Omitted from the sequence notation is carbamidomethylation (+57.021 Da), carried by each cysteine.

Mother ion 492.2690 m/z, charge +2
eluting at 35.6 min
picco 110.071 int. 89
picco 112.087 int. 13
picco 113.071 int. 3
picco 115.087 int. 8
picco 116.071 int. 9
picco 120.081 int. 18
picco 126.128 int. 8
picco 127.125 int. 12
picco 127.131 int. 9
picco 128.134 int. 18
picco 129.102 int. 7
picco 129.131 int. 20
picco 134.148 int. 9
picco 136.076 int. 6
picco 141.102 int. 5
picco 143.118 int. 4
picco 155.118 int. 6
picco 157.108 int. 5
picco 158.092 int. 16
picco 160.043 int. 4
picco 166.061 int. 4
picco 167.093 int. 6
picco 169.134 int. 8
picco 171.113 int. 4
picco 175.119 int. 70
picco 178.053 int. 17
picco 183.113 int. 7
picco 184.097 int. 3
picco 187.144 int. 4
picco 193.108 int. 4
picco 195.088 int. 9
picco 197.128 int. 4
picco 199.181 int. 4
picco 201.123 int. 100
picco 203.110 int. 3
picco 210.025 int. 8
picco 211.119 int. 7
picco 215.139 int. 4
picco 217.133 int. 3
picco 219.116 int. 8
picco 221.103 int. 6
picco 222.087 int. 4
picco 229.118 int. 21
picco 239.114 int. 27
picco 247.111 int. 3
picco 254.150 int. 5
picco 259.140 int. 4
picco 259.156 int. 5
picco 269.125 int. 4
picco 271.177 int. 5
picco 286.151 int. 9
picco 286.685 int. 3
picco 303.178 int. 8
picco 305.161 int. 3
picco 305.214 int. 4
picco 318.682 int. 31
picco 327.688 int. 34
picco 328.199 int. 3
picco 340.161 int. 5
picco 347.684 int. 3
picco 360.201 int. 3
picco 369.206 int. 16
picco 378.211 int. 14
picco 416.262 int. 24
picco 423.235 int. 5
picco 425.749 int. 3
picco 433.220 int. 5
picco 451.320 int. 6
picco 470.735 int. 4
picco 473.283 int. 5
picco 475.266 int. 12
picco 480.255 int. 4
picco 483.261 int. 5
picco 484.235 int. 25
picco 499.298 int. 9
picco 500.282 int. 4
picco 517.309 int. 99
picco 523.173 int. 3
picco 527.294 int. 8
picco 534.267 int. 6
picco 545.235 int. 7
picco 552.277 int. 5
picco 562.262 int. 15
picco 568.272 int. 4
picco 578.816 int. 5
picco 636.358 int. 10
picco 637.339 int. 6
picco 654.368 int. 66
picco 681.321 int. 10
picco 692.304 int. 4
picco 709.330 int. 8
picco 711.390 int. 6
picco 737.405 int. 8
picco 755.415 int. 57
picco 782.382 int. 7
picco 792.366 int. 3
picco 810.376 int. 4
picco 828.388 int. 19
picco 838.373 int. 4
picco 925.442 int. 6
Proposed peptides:
- DLTHTLQR: 99%
Elemental formula: C41H70N14O14 | Monoisotopic mass: 982.5196 Da | Matched intensity: 63% | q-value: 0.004 | Observed mass: 982.523 Da
Fragment matches: 110.071 (Imm-H) | 112.087 (Imm-R-NH3) | 157.108 (y1-H2O) | 158.092 (y1-NH3) | 175.119 (y1) | 187.144 (LT-CO internal) | 197.128 (LT-H2O internal) | 201.123 (a2) | 211.119 (TH-CO internal) | 215.139 (LT internal) | 221.103 (TH-H2O internal) | 229.118 (b2) | 239.114 (TH internal) | 259.156 (y4++) | 286.151 (y2-NH3) | 303.178 (y2) | 318.682 (y5-H2O++) | 327.688 (y5++) | 340.161 (THT internal) | 369.206 (y6-H2O++) | 378.211 (y6++) | 416.262 (y3) | 425.749 (y7-H2O++) | 480.255 (HTLQ internal) | 483.261 (prec-H2O++) | 499.298 (y4-H2O) | 500.282 (y4-NH3) | 517.309 (y4) | 568.272 (b5) | 636.358 (y5-H2O) | 637.339 (y5-NH3) | 654.368 (y5) | 737.405 (y6-H2O) | 755.415 (y6)

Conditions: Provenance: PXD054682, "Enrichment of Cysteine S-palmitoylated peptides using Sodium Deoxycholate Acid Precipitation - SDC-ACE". Species listed for the study: Acyrthosiphon pisum and Mus musculus. Experimental condition: material: tissue membrane protein fraction (pooled TMT mix of six tissues); tmt channels: kidney, heart, brain, liver, brown adipose tissue, white adipose tissue (2 replicates each), tissue mixture; extract: SDC-ACE enriched de-palmitoylated peptides; method: TMTpro labelling, high pH RP fractionation, Orbitrap Exploris 480, HCD; fraction: high pH fraction 03. The protein sample was treated with trypsin for digestion. Fragmentation: HCD.